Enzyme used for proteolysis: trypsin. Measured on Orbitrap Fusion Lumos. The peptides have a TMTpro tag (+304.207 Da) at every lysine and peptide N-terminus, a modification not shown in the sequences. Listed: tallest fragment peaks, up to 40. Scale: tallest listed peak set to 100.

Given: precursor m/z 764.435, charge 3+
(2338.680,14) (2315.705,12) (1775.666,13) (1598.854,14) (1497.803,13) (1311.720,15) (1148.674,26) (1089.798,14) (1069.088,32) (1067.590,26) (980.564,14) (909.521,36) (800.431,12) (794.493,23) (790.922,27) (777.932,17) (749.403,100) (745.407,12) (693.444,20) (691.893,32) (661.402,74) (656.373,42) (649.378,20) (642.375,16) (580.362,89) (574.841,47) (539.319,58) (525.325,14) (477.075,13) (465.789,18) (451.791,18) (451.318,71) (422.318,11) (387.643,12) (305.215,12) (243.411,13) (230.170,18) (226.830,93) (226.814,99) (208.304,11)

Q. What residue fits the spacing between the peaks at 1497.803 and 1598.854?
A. The observed gap, 101.051, agrees with the residue mass of threonine (T), 101.048.

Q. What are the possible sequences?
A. RVEQLFAYADTIEK (prob. 99%)

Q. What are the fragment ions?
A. 305.22 is cleaved tag; 451.32 is y1+; 465.79 is b5++; 539.32 is b6++; 574.84 is b7++; 580.36 is y2+; 656.37 is b8++; 691.89 is b9++; 693.44 is y3+; 749.40 is b10++; 790.92 is b11-H2O++; 794.49 is y4+; 909.52 is y5+; 980.56 is y6+; 1148.67 is b7+; 1497.80 is b10+; 1598.85 is b11+

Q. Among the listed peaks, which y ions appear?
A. y1, y2, y3, y4, y5 and y6.

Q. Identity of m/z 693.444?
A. The ion y3+ accounts for m/z 693.444: the last 3 residues (IEK), charge 1+.